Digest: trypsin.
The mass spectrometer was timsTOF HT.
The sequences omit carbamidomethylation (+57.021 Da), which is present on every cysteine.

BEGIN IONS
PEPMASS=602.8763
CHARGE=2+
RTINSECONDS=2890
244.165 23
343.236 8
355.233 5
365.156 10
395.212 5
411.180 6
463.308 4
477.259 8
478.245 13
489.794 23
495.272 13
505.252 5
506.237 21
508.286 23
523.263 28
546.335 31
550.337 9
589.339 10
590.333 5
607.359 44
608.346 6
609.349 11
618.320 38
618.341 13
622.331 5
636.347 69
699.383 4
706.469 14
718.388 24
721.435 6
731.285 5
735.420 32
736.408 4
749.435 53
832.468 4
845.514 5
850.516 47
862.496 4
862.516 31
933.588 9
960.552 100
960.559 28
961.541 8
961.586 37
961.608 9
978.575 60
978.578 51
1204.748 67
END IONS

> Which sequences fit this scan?
LIQGSHIIVPK
Reliability: 99%

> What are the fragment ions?
| m/z | ion |
|---|---|
| 244.17 | y2 |
| 343.24 | y3 |
| 706.47 | y6 |
| 850.52 | y8 |
| 978.58 | y9 |
| 489.79 | y9 2+ |
| 546.34 | y10 2+ |
| 355.23 | b3 |
| 636.35 | b6 |
| 749.44 | b7 |
| 862.52 | b8 |
| 961.59 | b9 |
| 960.56 | y9-H2O |
| 961.54 | y9-NH3 |
| 618.34 | b6-H2O |
| 721.44 | a7 |
| 933.59 | a9 |
| 1204.75 | precursor |